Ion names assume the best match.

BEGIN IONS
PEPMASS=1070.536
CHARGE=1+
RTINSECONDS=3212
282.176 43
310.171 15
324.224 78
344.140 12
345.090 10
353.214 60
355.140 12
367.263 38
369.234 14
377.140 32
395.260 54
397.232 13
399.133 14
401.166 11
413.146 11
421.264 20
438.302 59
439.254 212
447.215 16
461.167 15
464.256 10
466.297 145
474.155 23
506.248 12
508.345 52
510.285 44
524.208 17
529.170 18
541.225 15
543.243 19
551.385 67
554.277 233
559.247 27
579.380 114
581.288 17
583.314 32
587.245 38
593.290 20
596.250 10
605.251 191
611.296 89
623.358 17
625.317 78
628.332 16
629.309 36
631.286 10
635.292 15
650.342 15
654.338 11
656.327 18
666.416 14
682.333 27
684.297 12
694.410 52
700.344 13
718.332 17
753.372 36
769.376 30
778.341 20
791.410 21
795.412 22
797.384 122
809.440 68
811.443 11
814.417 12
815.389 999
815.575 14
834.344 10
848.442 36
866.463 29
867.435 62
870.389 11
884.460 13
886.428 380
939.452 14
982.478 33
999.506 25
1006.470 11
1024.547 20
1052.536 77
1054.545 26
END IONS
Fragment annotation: 282.176 (int LAP), 324.224 (int PIL), 344.140 (int LDD), 353.214 (b4), 377.140 (y3), 395.260 (int LAPI), 401.166 (int LDDG), 438.302 (a5), 439.254 (int PILD), 466.297 (b5), 474.155 (y4-H2O), 551.385 (a6), 554.277 (int PILDD), 579.380 (b6), 587.245 (y5-H2O), 605.251 (y5), 611.296 (int PILDDG), 666.416 (a7), 694.410 (b7), 718.332 (y6), 791.410 (b8-H2O), 797.384 (y7-H2O), 809.440 (b8), 815.389 (y7), 848.442 (b9-H2O), 866.463 (b9), 886.428 (y8), 999.506 (y9), 1052.536 (precursor-H2O)
Assignment: ALAPILDDGW
Reliability: 99%
Molecular formula: C50H75N11O15
Monoisotopic mass: 1069.5444 Da
Species: Homo sapiens
Measured neutral mass: 1069.529 Da

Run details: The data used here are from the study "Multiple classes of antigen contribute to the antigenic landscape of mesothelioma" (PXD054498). Sampled organism(s): Homo sapiens. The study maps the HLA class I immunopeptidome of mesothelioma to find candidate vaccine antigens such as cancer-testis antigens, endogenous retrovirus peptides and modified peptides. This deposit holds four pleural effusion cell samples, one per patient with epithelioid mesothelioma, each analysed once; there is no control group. Was there a digestion step? No, the peptides were measured without protease treatment. Tandem mass spectra were obtained on Bruker Daltonics timsTOF series.